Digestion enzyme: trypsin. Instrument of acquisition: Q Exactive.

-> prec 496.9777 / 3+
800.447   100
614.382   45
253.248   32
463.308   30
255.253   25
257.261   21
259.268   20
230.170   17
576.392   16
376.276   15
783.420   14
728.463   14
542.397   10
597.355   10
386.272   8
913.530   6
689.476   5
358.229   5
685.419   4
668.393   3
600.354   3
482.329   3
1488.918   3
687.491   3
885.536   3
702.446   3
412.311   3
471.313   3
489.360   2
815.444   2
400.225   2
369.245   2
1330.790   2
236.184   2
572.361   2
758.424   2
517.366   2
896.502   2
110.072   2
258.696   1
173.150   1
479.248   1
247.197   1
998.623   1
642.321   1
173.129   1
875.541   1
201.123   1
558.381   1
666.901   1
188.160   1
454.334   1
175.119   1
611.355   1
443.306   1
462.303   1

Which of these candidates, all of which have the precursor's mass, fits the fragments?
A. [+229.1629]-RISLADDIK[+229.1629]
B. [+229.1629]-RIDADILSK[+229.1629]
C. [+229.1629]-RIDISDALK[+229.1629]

B
Counting the matched b and y ions gives 4 for A, 10 for B and 5 for C.

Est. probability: 99%
Fragment ions:
b5	800.447
b3	614.382
y2	463.308
cleaved tag	230.170
y3	576.392
y1	376.276
b5-NH3	783.420
b3-NH3	597.355
b1	386.272
b6	913.530
y4	689.476
b4	685.419
b4-NH3	668.393
b2-NH3	482.329
prec	1488.918
a6	885.536
b6-NH3	896.502
int. LS-CO	173.129
y6	875.541
int. LS	201.123
y3-H2O	558.381